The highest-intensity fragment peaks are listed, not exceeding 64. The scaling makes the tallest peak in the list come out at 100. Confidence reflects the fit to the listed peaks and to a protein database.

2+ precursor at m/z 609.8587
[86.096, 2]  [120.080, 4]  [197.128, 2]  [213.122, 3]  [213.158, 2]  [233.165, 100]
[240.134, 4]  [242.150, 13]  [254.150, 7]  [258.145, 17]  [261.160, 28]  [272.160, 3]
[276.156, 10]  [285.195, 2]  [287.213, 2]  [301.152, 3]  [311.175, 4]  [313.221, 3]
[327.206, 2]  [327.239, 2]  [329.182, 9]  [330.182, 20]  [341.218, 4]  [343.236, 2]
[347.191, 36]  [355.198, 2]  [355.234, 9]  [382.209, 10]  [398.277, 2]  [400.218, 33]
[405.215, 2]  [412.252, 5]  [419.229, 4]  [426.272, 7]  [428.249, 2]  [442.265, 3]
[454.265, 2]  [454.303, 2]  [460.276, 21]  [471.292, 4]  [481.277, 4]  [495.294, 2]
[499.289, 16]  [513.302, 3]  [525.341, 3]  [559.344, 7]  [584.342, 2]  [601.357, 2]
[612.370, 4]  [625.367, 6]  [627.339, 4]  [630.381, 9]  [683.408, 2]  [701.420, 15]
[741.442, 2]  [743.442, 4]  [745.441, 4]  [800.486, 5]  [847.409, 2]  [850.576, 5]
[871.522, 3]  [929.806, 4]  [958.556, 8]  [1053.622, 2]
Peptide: FLSAVAAVLAEK
Confidence in the match: 99%
Competing matches: -
PTMs: none
Formula: C57H95N13O16
Calculated mass: 1217.7020 Da
Intensity explained: 69%
Bonds covered: 9 of 11
Order not fixed by the main ion series: F1-L2, E11-K12
Peak labels: Imm-L/I at 86.096; Imm-F at 120.080; internal VL at 213.158; a2 at 233.165; internal AVA at 242.150; internal LSA-H2O at 254.150; y2-H2O at 258.145; b2 at 261.160; internal LSA at 272.160; y2 at 276.156; y3-H2O at 329.182; b3-H2O at 330.182; internal VAAV at 341.218; y3 at 347.191; internal AAVL at 355.234; b4 at 419.229; y4-H2O at 442.265; y4 at 460.276; y5 at 559.344; y6-H2O at 612.370; y6 at 630.381; y7-H2O at 683.408; y7 at 701.420; y8 at 800.486; y9 at 871.522; y10 at 958.556; y11-H2O at 1053.622

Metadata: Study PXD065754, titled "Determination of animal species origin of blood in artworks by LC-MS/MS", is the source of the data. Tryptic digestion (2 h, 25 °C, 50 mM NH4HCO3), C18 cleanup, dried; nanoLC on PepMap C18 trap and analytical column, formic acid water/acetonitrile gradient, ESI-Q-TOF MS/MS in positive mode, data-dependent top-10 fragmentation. Conditions of this sample: extract: tryptic peptide digest. Enzyme: trypsin. Data were collected on timsTOF HT.